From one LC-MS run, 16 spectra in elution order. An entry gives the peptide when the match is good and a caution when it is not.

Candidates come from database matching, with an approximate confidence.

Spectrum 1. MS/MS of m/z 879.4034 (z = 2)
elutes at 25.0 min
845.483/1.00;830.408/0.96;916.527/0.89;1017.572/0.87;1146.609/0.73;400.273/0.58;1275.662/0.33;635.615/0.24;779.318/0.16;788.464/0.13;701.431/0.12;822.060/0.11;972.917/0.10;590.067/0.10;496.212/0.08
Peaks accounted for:
400.273	y3 +PKR
701.431	y6 +TSI
788.464	y7 +S
845.483	y8 +G
916.527	y9 +A
1017.572	y10 +T
1146.609	y11 +E
1275.662	y12 +E
830.408	precursor-H3PO4++
Best candidate: SS[Phospho]DLEETAGSTSIPKR (70%); alternatively S[Phospho]SDLEETAGSTSIPKR (25%)
Source protein: Nucleolar protein 56 (NOP56, O00567)

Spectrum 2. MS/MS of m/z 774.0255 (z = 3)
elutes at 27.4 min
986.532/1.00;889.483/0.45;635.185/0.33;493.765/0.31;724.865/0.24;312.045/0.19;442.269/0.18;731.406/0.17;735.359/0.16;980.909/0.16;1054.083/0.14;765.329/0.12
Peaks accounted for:
442.269	y4
731.406	y7 +STT
889.483	y9 +GT
986.532	y10 +P
493.765	y10++
Best candidate: S[Phospho]N[Deamidated]TPTPRNDAPTPGTSTTPGLR picked at isotope +1 (20%); alternatively S[Phospho]NTPTPRN[Deamidated]DAPTPGTSTTPGLR picked at isotope +1 (20%); alternatively SNT[Phospho]PTPRNDAPTPGTSTTPGLR picked at isotope +2 (5%); alternatively SNTPT[Phospho]PRNDAPTPGTSTTPGLR picked at isotope +2 (5%)

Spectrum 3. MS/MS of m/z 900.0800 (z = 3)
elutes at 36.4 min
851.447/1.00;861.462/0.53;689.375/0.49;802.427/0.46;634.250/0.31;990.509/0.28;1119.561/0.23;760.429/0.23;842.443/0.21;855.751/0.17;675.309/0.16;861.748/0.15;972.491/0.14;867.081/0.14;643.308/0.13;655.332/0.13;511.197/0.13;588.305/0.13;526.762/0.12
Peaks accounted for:
689.375	y7
760.429	y8 +A
861.462	y9 +T
990.509	y10 +E
1119.561	y11 +E
972.491	y10-H2O
867.081	precursor-H3PO4+++
Best candidate: KSFSKEELM[Oxidation]SS[Phospho]DLEETAGSTSIPK picked at isotope +1 (15%); alternatively KSFSKEELM[Oxidation]S[Phospho]SDLEETAGSTSIPK picked at isotope +1 (15%); alternatively KS[Phospho]FSKEELM[Oxidation]SSDLEETAGSTSIPK picked at isotope +1 (15%); alternatively KSFS[Phospho]KEELM[Oxidation]SSDLEETAGSTSIPK picked at isotope +1 (15%)

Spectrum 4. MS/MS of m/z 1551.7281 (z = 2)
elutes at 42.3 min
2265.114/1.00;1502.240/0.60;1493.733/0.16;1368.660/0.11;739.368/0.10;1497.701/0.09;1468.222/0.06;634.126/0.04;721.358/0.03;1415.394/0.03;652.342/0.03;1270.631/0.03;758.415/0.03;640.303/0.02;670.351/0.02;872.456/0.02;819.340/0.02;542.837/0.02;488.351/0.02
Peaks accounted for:
758.415	y7
872.456	y8 +N
1368.660	y13
1497.701	y14 +E
2265.114	y21
640.303	b7-H3PO4
739.368	b8-H3PO4
819.340	b8-H2O
1502.240	precursor-H3PO4++
Best candidate: S[Phospho]PGSNSKVPEIEVTVEGPNNNNPQTSAVR picked at isotope +1 (45%); alternatively SPGSNS[Phospho]KVPEIEVTVEGPNNNNPQTSAVR picked at isotope +1 (5%); alternatively SPGS[Phospho]NSKVPEIEVTVEGPNNNNPQTSAVR picked at isotope +1 (5%)

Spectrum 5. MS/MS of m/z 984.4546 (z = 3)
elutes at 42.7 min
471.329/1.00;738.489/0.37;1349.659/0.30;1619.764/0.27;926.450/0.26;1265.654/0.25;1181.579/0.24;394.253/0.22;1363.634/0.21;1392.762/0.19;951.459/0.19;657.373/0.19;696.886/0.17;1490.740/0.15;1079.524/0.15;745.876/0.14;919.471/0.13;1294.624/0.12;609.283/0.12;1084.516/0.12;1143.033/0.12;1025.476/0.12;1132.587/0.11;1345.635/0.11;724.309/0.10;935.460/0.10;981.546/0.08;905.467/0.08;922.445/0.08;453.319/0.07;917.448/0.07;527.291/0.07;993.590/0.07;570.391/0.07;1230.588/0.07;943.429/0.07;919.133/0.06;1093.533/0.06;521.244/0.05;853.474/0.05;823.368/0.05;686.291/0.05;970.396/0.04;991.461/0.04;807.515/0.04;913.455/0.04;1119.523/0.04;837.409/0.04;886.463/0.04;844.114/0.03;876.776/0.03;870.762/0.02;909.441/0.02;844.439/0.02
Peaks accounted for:
471.329	y4
570.391	y5 +V
738.489	y7 +PA
1490.740	y13
745.876	y13++
394.253	b4
951.459	b9
1079.524	b10 +Q
1294.624	b12 +SQ
823.368	b15++ +S[Phospho]PS
453.319	y4-H2O
807.515	y8-H3PO4
993.590	y9-H3PO4
1392.762	y13-H3PO4
696.886	y13-H3PO4++
1230.588	y22-H3PO4++
657.373	b7-H3PO4
981.546	b10-H3PO4
1363.634	b13-H3PO4
686.291	internal PPS[Phospho]PVQ
Best candidate: KPPAPPS[Phospho]PVQSQS[Phospho]PSTNWS[Phospho]PAVPVKK (85%)
Molecular formula: C123H198N33O45P3
Calculated mass: 2950.3432 Da
Mass error: -0.4 ppm
Explained intensity: 52%
Source protein: Serine/arginine repetitive matrix protein 1 (SRRM1, Q8IYB3)
Residues the ladder does not order: K1-A4, P5-V9, S11-Q12, P14-S15, T16-S19, P20-A21, P23-K26

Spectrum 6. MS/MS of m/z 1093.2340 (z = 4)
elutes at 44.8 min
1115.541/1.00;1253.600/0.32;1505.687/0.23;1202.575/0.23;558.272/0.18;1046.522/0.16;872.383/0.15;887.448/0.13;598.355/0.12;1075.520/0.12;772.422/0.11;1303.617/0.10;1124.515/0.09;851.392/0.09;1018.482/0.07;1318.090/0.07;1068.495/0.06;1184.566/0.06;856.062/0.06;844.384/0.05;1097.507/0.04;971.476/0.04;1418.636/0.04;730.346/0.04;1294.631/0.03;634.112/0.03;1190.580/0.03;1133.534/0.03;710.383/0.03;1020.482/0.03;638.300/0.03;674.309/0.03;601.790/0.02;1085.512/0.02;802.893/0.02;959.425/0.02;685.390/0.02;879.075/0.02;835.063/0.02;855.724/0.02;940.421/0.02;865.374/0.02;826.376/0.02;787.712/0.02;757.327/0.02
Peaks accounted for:
1115.541	y9
558.272	y9++
1202.575	y10 +S
601.790	y10++
1018.482	y19++
1418.636	y37+++
1124.515	b10
1097.507	y9-H2O
1184.566	y10-H2O
1253.600	b11-H2O
1068.495	precursor-H3PO4++++
Best candidate: DIGEEMLQHAFEGY[Phospho]NVC[Carbamidomethyl]IFAYGQTGAGKSYTMMGKQEK picked at isotope +1 (25%); alternatively DIGEEMLQHAFEGYNVC[Carbamidomethyl]IFAY[Phospho]GQTGAGKSYTMMGKQEK picked at isotope +1 (15%); alternatively DIGEEMLQHAFEGYNVC[Carbamidomethyl]IFAYGQT[Phospho]GAGKSYTMMGKQEK picked at isotope +1 (15%)

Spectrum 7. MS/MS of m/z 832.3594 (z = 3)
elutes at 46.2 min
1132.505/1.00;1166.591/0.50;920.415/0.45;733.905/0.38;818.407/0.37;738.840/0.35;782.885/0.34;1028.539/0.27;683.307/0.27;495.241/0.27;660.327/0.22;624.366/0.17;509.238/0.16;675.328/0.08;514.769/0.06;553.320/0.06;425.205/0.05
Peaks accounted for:
660.327	y5
818.407	y7 +SA
1028.539	y9 +PL
514.769	y9++
738.840	y13++
683.307	b7
920.415	b10-H3PO4
Best candidate: APAGQEEPGT[Phospho]PPSS[Phospho]PLSAEQLDR picked at isotope +1 (45%); alternatively APAGQEEPGT[Phospho]PPS[Phospho]SPLSAEQLDR picked at isotope +1 (15%)

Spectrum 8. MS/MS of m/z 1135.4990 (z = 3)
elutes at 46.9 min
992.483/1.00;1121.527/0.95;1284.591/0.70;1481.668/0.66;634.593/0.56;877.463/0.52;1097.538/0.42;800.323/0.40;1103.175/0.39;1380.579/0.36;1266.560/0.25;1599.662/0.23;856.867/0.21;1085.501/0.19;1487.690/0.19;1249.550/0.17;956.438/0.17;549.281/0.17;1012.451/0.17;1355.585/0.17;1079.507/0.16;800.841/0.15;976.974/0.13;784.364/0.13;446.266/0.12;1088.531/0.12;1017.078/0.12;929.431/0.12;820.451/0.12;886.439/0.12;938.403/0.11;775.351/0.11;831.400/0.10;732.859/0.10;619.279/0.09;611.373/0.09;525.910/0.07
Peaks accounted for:
446.266	y4
820.451	y8
877.463	y9 +G
992.483	y10 +N[Deamidated]
1121.527	y11 +E
1284.591	y12 +Y
775.351	b7
1355.585	b12
1599.662	b14 +ED
800.323	b14++
856.867	b15++ +L
1266.560	y12-H2O
1481.668	y14-H3PO4
Best candidate: DFAPSEKHEQADEDLLS[Phospho]QYEN[Deamidated]GSSTVVEAK (90%)
Molecular formula: C141H215N36O60P
Calculated mass: 3403.4617 Da
Mass error: +4.0 ppm
Explained intensity: 55%
Source protein: DNA topoisomerase 2-binding protein 1 (TOPBP1, Q92547)
Residues the ladder does not order: D1-K7, H8-D12, E13-D14, L16-Q18, S23-V26, V27-K30

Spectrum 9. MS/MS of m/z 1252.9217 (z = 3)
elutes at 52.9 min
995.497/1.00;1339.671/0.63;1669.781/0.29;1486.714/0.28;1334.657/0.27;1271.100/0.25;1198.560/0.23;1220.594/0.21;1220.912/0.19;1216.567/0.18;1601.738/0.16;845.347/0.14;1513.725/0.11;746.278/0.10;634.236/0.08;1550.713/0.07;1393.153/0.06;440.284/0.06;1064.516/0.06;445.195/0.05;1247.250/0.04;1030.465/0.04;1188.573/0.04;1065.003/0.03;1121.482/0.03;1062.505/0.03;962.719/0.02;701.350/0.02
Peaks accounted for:
440.284	y4
1339.671	y12
1486.714	y13 +F
995.497	y18++
1271.100	y23++
445.195	b4
746.278	b7 +ADD
845.347	b8 +V
1030.465	b10 +KG
1216.567	b12 +SV
1513.725	b15 +PLS
1198.560	b12-H2O
1669.781	b17-H3PO4
1188.573	a12
1247.250	precursor-NH3+++
Best candidate: SDLEADDVKGSVPLSSS[Phospho]PPATHFPDETEITNPVPK (80%); alternatively SDLEADDVKGSVPLSS[Phospho]SPPATHFPDETEITNPVPK (5%)
Source protein: DNA topoisomerase 2-alpha (TOP2A, P11388)

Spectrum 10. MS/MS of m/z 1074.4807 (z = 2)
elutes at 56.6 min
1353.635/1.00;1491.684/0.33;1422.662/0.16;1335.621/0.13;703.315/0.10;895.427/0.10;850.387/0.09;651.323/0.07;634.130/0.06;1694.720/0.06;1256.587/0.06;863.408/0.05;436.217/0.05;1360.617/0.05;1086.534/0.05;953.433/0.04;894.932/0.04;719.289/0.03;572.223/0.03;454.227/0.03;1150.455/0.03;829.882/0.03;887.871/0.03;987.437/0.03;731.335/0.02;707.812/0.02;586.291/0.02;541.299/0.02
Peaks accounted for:
703.315	y6
850.387	y7 +F
987.437	y8 +H
1256.587	y11 +PAT
1353.635	y12 +P
1694.720	y15 +SSS[Phospho]
541.299	b6
1335.621	y12-H2O
1422.662	y13-H3PO4
895.427	b18-H3PO4++
572.223	internal PDETE
651.323	internal PPATHF
Best candidate: GSVPLSSS[Phospho]PPATHFPDETEI (80%); alternatively GSVPLSS[Phospho]SPPATHFPDETEI (10%)
Source protein: DNA topoisomerase 2-alpha (TOP2A, P11388)

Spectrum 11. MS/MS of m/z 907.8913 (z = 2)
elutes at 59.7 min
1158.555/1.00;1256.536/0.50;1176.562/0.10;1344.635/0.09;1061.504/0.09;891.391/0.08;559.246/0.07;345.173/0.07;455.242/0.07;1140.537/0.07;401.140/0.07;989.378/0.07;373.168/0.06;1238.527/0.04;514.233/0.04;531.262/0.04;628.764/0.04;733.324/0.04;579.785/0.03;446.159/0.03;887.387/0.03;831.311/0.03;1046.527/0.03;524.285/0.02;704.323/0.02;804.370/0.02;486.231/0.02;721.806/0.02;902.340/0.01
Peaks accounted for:
831.311	y6
902.340	y7 +A
989.378	y8 +S
1256.536	y11 +PGL
628.764	y11++
721.806	y12++ +W
373.168	b4
559.246	b5 +W
455.242	y4-H3PO4
733.324	y6-H3PO4
804.370	y7-H3PO4
891.391	y8-H3PO4
1061.504	y10-H3PO4
531.262	y10-H3PO4++
1158.555	y11-H3PO4
1238.527	y11-H2O
579.785	y11-H3PO4++
1344.635	y12-H3PO4
Best candidate: SGDIWPGLSAYDNS[Phospho]PR (90%)
Molecular formula: C76H112N21O29P
Calculated mass: 1813.7672 Da
Mass error: +0.4 ppm
Explained intensity: 82%
Source protein: Bcl-2-associated transcription factor 1 (BCLAF1, Q9NYF8)
Specificity: one end was not made by the enzyme
Residues the ladder does not order: S1-I4, P6-L8, Y11-R16

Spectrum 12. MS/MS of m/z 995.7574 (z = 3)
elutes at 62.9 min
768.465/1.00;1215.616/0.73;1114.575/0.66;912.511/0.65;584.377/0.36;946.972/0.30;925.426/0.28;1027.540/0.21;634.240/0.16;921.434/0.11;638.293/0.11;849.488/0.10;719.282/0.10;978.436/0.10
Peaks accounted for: none
Best candidate: no reliable match

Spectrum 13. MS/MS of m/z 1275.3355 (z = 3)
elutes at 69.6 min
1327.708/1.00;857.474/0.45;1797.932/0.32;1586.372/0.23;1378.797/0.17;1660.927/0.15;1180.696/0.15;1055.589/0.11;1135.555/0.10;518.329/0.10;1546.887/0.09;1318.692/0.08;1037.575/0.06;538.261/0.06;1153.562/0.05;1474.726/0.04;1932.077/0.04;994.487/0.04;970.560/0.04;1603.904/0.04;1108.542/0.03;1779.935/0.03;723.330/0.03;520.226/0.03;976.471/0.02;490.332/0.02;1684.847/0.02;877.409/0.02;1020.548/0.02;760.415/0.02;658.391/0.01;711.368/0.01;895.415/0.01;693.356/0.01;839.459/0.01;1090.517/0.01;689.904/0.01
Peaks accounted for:
1546.887	y13
1603.904	y14 +G
658.391	y11-NH3++
Best candidate: TS[Phospho]FLHLLHQNSFATGLTATVGVDFRVKTLLVDNK picked at isotope +1 (15%); alternatively TSFLHLLHQNS[Phospho]FATGLTATVGVDFRVKTLLVDNK picked at isotope +1 (15%); alternatively T[Phospho]SFLHLLHQNSFATGLTATVGVDFRVKTLLVDNK picked at isotope +1 (10%); alternatively TSFLHLLHQNSFAT[Phospho]GLTATVGVDFRVKTLLVDNK picked at isotope +1 (5%)

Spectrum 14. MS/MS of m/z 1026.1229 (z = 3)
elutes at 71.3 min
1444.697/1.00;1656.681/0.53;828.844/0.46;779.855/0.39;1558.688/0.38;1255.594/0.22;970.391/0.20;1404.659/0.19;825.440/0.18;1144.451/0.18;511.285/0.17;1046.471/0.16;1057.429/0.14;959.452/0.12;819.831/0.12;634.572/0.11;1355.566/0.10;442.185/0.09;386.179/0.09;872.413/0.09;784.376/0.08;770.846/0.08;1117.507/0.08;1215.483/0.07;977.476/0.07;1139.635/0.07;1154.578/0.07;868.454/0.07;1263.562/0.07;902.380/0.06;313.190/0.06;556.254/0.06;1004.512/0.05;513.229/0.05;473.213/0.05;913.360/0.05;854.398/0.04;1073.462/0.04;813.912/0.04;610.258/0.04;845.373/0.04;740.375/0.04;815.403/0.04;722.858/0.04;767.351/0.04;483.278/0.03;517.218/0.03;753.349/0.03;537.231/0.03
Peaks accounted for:
610.258	y5
913.360	y8 +STD
970.391	y9 +G
1057.429	y10 +S
1144.451	y11 +S
1215.483	y12 +A
1656.681	y17
828.844	y17++
902.380	y18++ +F
386.179	b3 +QAW
313.190	y3-H3PO4
815.403	y8-H3PO4
872.413	y9-H3PO4
959.452	y10-H3PO4
1046.471	y11-H3PO4
1117.507	y12-H3PO4
1558.688	y17-H3PO4
779.855	y17-H3PO4++
819.831	y17-H2O++
1263.562	y25-NH3++
513.229	internal PGTGEA
Best candidate: QAWM[Oxidation]GPIC[Carbamidomethyl]QLAFPGTGEASSGSTDAQS[Phospho]PK picked at isotope +1 (85%)
Molecular formula: C127H196N35O48PS2
Calculated mass: 3074.3151 Da
Explained intensity: 52%
Source protein: Docking protein 3 (DOK3, Q7L591)
Residues the ladder does not order: Q1-W3, M4-A11, P13-E17, S22-D24, A25-K29

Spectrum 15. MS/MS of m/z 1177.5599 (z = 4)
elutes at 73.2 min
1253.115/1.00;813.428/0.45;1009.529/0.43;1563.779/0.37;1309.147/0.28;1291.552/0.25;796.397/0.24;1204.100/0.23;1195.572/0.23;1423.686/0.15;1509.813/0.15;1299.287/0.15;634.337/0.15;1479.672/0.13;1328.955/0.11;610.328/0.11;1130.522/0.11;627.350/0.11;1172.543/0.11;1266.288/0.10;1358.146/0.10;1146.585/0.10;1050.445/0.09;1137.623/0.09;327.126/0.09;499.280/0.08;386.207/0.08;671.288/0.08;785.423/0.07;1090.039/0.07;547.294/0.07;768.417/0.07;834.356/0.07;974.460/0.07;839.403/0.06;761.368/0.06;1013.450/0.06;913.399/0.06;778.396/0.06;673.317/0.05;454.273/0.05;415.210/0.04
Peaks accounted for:
1009.529	y9
1137.623	y10 +K
1509.813	y13 +PFQ
386.207	b4
499.280	b5 +L
627.350	b6 +Q
813.428	b7 +W
1253.115	y22-H3PO4++
610.328	b6-NH3
796.397	b7-NH3
671.288	internal PSC[Carbamidomethyl]PTQ
Best candidate: LASNLQWPSC[Carbamidomethyl]PTQYSELQVDIQNLEDS[Phospho]PFQKPLHDSEIAK picked at isotope +1 (35%); alternatively LASNLQWPSC[Carbamidomethyl]PTQY[Phospho]SELQVDIQNLEDSPFQKPLHDSEIAK picked at isotope +1 (10%); alternatively LASNLQWPSC[Carbamidomethyl]PTQYS[Phospho]ELQVDIQNLEDSPFQKPLHDSEIAK picked at isotope +1 (5%)

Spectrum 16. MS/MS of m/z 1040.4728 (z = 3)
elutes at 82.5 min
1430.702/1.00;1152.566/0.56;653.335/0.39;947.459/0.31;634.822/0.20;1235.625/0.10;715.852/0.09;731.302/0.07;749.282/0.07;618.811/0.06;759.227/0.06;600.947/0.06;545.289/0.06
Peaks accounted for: none
Best candidate: no peptide assigned

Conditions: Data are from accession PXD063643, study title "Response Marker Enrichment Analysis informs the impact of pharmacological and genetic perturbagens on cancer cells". Source organism: Homo sapiens. This study builds and validates an enrichment method, Response Marker Enrichment Analysis, for inferring the effects of drugs on cancer cells from proteomics data. In this phosphoproteomics set, three acute myeloid leukaemia cell lines (P31/FUJ, MV4-11, HL-60) were treated with cytarabine for 2, 6 or 24 hours or left as controls, in triplicate, to build compound activity marker signatures. Recorded for this sample: strain: HL-60; material: acute myeloid leukaemia cell line cells; health: acute myeloid leukaemia; treatment: cytarabine; dose: 2 µM; time: 2 h; extract: phosphopeptide enrichment (TiO2). Digestion protease: trypsin. Data were collected on Q Exactive.